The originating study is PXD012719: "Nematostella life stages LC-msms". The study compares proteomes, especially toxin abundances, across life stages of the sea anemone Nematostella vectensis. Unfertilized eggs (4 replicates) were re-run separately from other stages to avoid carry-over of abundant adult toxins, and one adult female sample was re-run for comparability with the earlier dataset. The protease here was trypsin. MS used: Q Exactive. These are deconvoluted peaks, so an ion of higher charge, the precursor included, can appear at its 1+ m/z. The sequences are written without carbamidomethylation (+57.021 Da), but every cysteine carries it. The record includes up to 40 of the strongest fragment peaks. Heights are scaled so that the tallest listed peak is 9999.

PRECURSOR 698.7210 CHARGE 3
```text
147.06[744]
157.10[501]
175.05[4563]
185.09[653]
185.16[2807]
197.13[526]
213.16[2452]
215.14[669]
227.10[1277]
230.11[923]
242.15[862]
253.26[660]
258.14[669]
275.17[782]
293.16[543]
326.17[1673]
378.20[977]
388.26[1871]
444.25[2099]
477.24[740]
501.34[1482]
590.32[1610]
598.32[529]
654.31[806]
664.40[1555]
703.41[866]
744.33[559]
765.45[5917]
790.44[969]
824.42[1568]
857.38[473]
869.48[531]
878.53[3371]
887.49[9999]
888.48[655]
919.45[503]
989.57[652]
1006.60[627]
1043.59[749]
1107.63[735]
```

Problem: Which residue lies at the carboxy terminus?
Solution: K = lysine.

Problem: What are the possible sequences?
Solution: VLLDNDGFLTQLTYLLQK - firm

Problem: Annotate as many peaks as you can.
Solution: 765.45 [y_6], 878.53 [y_7], 185.16 [a_2], 213.16 [b_2], 388.26 [y_3], 664.40 [y_5], 501.34 [y_4], 378.20 [int LTY], 275.17 [y_2], 1107.63 [y_9], 258.14 [y_2-NH3], 989.57 [y_8-NH3]

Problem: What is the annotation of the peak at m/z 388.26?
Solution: m/z 388.26 represents y_3, namely the last 3 residues (LQK), charge 1+.

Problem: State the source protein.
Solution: Signal recognition particle 14 kDa protein (NEMVEDRAFT_v1g245003, A7SFX5), residues 2 to 19.

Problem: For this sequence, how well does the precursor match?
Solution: The computed m/z is 698.7209; the error is therefore +0.1 ppm.